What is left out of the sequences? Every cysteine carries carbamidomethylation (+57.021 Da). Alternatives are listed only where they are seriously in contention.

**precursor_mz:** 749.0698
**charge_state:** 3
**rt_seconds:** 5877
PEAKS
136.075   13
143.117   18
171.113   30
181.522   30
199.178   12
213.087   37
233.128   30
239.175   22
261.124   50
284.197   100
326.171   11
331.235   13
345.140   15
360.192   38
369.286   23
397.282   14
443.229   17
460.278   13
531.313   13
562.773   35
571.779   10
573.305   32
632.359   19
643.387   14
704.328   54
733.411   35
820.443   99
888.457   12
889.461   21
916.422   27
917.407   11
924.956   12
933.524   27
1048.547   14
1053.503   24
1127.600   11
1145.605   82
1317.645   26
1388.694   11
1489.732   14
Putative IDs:
1. VALIPYVTAGDPDLSTTAEALK (99%)
Mods: none; Theoretical neutral mass: 2244.1889 Da; Mass error: -0.6 ppm; Cleavages seen: 15 of 21; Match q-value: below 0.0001; Species: Pisum sativum; Stretches of unproven order: V1-A2, P5-V7, G10-D11, A20-K22
Fragment matches: y3 = 331.24, y4 = 460.28, y5 = 531.31, y6 = 632.36, y7 = 733.41, y8 = 820.44, y9 = 933.52, y10 = 1048.55, y11 = 1145.61, y11 2+ = 573.31, y13 = 1317.65, y14 = 1388.69, y15 = 1489.73, y18 2+ = 924.96, b2 = 171.11, b3 = 284.20, b4 = 397.28, y11-H2O = 1127.60, a2 = 143.12, a4 = 369.29, int(DP) = 213.09, int(PY-CO) = 233.13, int(PY) = 261.12, int(PDL) = 326.17, int(TAGD) = 345.14, int(PYV) = 360.19, imm(Y) = 136.08

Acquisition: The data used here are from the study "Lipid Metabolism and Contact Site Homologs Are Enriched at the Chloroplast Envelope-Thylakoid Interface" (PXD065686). The sample originates from Lathyrus oleraceus. Sample details: material: chloroplast membrane fraction; extract: sucrose gradient membrane fraction, in-gel tryptic digest. Proteolytic enzyme: trypsin. The measurements were made on Orbitrap Eclipse.